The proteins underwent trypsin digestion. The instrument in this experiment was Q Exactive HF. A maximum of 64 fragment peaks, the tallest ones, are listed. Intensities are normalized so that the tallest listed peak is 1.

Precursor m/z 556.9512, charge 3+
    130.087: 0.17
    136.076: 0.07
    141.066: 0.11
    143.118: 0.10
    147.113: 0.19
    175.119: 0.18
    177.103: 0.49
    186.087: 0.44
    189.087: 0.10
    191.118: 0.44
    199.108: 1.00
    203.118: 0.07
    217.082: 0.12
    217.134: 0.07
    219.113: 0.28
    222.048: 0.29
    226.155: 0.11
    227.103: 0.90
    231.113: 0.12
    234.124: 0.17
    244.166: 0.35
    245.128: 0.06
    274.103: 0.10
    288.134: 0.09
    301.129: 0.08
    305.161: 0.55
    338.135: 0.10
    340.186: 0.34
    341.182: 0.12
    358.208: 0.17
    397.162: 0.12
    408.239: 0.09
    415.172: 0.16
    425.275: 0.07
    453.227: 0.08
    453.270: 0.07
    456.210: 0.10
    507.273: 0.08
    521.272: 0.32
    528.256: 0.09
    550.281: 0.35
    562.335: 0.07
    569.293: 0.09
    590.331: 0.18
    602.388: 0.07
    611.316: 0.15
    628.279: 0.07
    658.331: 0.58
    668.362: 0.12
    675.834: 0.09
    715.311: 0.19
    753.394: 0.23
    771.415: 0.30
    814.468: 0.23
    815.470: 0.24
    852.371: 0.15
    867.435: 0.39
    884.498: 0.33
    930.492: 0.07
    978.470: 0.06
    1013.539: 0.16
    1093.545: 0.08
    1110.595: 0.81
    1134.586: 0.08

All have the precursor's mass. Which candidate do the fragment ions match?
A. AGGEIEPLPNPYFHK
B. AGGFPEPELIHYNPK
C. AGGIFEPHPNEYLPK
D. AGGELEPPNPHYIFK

It's B: AGGFPEPELIHYNPK.

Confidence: almost certain
Peak labels: 1110.595 [y9]; 658.331 [y5]; 186.087 [b3]; 244.166 [y2]; 340.186 [internal-PEL]; 884.498 [y7]; 521.272 [y4]; 771.415 [y6]; 753.394 [internal-PELIHY]; 147.113 [y1]; 590.331 [internal-PELIH]; 358.208 [y3]; 130.087 [y1-NH3]; 415.172 [internal-HYN]; 1013.539 [y8]; 611.316 [y10-H2O++]; 341.182 [y3-NH3]; 226.155 [y2-H2O]; 528.256 [internal-IHYN]; 507.273 [y8++]; 453.270 [internal-PELI]; 136.076 [imm. Y]